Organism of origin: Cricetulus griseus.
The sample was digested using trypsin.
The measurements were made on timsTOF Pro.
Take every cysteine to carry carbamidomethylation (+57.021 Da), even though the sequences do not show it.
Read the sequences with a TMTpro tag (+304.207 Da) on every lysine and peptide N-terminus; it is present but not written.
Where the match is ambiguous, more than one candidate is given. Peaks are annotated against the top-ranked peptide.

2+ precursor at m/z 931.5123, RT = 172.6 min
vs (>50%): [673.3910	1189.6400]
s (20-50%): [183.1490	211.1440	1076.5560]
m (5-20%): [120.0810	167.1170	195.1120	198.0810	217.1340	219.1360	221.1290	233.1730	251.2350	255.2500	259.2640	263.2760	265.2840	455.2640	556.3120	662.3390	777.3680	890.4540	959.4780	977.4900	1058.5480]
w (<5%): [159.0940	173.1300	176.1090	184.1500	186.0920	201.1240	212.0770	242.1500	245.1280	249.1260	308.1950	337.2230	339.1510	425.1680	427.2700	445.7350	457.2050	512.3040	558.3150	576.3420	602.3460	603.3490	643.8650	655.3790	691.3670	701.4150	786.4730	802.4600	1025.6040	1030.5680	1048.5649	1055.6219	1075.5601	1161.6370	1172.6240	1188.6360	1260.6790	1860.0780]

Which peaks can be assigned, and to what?
219.1360 is y2 +TV | 576.3420 is y5 +PLF | 673.3910 is y6 +P | 786.4730 is y7 +I | 662.3390 is b3 +NNE | 777.3680 is b4 +D | 890.4540 is b5 +I | 977.4900 is b6 +S | 1076.5560 is b7 +V | 1189.6400 is b8 +I | 201.1240 is y2-H2O | 655.3790 is y6-H2O | 959.4780 is b6-H2O | 1058.5480 is b7-H2O | 1172.6240 is b8-NH3 | 1048.5649 is a7 | 1161.6370 is a8 | 167.1170 is int(PP-CO) | 183.1490 is int(IP-CO) | 195.1120 is int(PP) | 211.1440 is int(IP) | 221.1290 is int(FT-CO) | 249.1260 is int(FT) | 308.1950 is int(IPP) | 455.2640 is int(PPLF) | 556.3120 is int(PPLFT) | 120.0810 is imm F | 184.1500 is int(IP-CO) iso1

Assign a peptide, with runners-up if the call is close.
  NNEDISVIPPLFTV: 0.99

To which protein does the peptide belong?
Translocon-associated protein subunit delta (I79_013967, G3HSW8), residues 181 to 194; it is shared, with other genes numbering 2.